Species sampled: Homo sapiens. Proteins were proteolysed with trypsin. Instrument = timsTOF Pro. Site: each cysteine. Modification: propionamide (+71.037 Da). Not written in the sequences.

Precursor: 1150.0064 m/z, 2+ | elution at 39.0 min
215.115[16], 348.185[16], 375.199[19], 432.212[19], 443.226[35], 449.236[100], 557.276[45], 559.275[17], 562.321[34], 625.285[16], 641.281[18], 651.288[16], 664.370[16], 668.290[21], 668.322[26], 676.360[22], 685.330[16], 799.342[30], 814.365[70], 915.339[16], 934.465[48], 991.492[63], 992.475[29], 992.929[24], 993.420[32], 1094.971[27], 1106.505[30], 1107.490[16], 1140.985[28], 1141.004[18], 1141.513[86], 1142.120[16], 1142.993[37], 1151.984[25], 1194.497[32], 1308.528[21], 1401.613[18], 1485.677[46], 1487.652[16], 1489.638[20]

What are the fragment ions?
348.185 → y3 +SNK
449.236 → y4 +T
562.321 → y5 +I
934.465 → y8 +PCT
991.492 → y9 +G
1106.505 → y10 +D
1485.677 → y13 +SYE
992.929 → y17^2+
443.226 → b4
557.276 → b5 +N
685.330 → b6 +Q
814.365 → b7 +E
1308.528 → b11
432.212 → y4-NH3
799.342 → y14-NH3^2+
668.290 → b6-NH3
1141.004 → precursor-H2O^2+
1141.513 → precursor-NH3^2+

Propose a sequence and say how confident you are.
- NSIQNQESYEDGPCTITSNK [very high]